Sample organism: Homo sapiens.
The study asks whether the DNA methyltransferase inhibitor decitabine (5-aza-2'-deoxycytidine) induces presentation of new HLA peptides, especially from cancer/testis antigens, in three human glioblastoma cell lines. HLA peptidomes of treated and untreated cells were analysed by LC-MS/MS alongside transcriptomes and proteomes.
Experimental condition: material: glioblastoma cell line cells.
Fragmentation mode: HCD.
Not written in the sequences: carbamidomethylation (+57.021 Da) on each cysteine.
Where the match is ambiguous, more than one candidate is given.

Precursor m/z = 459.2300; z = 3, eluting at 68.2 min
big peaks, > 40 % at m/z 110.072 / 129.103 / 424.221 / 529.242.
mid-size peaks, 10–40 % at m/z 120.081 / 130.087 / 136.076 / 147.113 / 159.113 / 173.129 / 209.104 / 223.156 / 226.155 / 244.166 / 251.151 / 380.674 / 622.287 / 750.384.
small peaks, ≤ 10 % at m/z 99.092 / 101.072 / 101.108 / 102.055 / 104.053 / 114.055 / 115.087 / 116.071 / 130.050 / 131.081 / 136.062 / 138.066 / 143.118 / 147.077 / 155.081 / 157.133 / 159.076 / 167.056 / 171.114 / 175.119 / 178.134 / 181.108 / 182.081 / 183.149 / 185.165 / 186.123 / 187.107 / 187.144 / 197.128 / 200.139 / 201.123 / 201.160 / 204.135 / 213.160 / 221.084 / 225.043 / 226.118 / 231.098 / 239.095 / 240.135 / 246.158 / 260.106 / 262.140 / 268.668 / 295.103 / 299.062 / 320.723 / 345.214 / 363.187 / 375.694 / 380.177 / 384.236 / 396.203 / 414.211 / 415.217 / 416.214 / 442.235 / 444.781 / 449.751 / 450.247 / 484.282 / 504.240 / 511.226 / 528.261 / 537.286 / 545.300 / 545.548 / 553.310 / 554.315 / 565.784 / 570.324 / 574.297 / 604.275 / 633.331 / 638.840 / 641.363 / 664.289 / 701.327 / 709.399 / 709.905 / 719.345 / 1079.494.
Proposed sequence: HLYDPKMQTDK - confident
Mods: none
Chemical formula: C60H94N16O19S
Calculated monoisotopic mass: 1374.6602 Da
Explained intensity: 56%
Cleavages seen: 8 of 10
Source protein: Calponin-3 (CNN3, Q15417)
Location: 187-197
Protein's organism: Homo sapiens
Neutral mass: 1374.668 Da
Order not shown by the fragments: H1-L2, M7-Q8
Fragment annotation: 147.113 = y1; 262.140 = y2; 363.187 = y3; 622.287 = y5; 750.384 = y6; 375.694 = y6 2+; 424.221 = y7 2+; 251.151 = b2; 414.211 = b3; 529.242 = b4; 129.103 = y1-H2O; 130.087 = y1-NH3; 604.275 = y5-H2O; 415.217 = y7-H2O 2+; 396.203 = b3-H2O; 511.226 = b4-H2O; 223.156 = a2; 226.155 = int. PK; 260.106 = int. MQ; 701.327 = int. PKMQTD; 101.072 = imm(Q); 101.108 = imm(K); 104.053 = imm(M); 110.072 = imm(H); 136.076 = imm(Y)